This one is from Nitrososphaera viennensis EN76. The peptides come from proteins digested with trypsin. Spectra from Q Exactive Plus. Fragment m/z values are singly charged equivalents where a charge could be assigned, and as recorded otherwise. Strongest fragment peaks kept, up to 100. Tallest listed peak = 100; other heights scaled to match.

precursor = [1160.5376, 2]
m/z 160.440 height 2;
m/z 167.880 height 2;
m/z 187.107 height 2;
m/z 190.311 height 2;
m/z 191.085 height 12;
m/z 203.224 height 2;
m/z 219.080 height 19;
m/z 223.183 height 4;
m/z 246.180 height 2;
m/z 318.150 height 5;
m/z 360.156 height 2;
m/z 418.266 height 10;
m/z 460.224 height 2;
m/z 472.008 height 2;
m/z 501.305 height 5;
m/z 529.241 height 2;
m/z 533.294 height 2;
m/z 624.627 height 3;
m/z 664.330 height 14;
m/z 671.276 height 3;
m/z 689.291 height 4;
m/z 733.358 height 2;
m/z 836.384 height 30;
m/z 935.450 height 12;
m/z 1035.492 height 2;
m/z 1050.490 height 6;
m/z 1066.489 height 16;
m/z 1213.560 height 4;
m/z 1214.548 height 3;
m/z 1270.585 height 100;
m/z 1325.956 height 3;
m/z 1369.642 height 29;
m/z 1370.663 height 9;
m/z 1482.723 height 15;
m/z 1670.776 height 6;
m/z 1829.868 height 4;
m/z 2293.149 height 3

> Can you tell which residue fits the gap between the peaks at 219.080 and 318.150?
The spacing comes out at 99.070. That corresponds to valine (V), residue mass 99.068.

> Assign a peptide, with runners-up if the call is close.
1. SMVSSGTGMLVGFMVGDMDATVK (99%)

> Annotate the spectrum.
187.107 -> int(VS), 191.085 -> a2, 219.080 -> b2, 246.180 -> y2, 318.150 -> b3, 418.266 -> y4, 533.294 -> y5, 664.330 -> y6, 689.291 -> b8-H2O, 733.358 -> y14-NH3++, 836.384 -> y8, 935.450 -> y9, 1050.490 -> b11, 1066.489 -> y10, 1213.560 -> y11, 1270.585 -> y12, 1369.642 -> y13, 1482.723 -> y14, 1670.776 -> y16